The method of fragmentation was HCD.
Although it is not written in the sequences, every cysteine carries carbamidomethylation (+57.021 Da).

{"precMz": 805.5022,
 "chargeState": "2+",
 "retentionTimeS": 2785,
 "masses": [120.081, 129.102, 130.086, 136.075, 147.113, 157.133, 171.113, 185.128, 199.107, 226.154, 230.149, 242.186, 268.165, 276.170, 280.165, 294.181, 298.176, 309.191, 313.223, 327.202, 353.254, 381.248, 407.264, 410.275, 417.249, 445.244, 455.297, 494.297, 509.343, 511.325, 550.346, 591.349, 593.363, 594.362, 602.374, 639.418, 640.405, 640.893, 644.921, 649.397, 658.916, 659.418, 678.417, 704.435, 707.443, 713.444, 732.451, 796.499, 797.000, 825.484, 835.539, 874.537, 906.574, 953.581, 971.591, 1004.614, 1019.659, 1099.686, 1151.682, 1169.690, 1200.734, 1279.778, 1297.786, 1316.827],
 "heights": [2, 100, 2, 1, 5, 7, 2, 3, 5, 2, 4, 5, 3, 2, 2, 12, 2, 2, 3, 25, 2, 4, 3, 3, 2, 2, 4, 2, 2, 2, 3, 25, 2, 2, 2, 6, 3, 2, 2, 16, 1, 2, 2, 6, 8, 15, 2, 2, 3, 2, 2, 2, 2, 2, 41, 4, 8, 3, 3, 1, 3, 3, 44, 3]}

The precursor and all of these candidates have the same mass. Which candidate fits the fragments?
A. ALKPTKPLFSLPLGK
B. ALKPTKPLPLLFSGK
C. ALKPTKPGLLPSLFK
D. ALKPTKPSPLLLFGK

Answer: C
A count of matched b and y ions gives 15 for A, 15 for B, 25 for C and 15 for D.

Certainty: 0.99
Peak identities: 120.08 = F immonium | 129.10 = y1-H2O | 130.09 = y1-NH3 | 147.11 = y1 | 157.13 = a2 | 171.11 = internal-GL | 185.13 = b2 | 199.11 = internal-PT | 226.15 = internal-KP | 230.15 = internal-TK | 242.19 = internal-LK | 268.17 = internal-PGL | 276.17 = y2-H2O | 280.17 = internal-LPS-H2O | 294.18 = y2 | 298.18 = internal-LPS | 309.19 = internal-KPT-H2O | 313.22 = b3 | 327.20 = internal-KPT | 381.25 = internal-PGLL | 407.26 = y3 | 410.28 = b4 | 445.24 = internal-PSLF | 455.30 = internal-KPTK | 494.30 = y4 | 511.33 = b5 | 550.35 = y10++ | 591.35 = y5 | 594.36 = internal-PTKPGL | 602.37 = b12++ | 639.42 = b6 | 649.40 = y12++ | 658.92 = b13++ | 659.42 = b13++ isotope | 704.44 = y6 | 713.44 = y13++ | 732.45 = b14++ | 796.50 = parent-H2O++ | 797.00 = parent-H2O++ isotope | 874.54 = y8 | 906.57 = b9 | 953.58 = y9-H2O | 971.59 = y9 | 1019.66 = b10 | 1099.69 = y10 | 1200.73 = y11 | 1279.78 = y12-H2O | 1297.79 = y12 | 1316.83 = b13